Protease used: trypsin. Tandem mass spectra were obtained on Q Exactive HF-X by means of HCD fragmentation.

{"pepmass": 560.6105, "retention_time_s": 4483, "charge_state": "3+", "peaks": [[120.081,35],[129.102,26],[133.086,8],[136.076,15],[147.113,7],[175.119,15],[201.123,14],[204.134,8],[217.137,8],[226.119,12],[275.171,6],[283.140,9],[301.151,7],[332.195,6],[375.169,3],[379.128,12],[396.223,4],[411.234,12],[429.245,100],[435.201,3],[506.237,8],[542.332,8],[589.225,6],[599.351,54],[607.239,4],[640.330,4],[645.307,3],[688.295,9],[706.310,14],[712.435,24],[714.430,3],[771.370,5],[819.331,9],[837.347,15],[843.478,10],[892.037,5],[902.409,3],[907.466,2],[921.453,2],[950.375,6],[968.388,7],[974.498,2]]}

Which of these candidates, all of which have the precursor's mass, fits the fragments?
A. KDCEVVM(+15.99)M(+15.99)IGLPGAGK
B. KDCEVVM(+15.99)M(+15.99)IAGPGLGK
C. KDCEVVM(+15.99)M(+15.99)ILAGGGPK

Answer: A
Per candidate, the matched b and y ions number 9 for A, 5 for B and 4 for C.

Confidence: 0.99
Peak annotations: [(147.113, "y1"), (204.134, "y2"), (275.171, "y3"), (332.195, "y4"), (429.245, "y5"), (542.332, "y6"), (599.351, "y7"), (712.435, "y8"), (968.388, "b8"), (129.102, "y1-H2O"), (226.119, "b2-H2O"), (950.375, "b8-H2O"), (283.140, "int. PGAG")]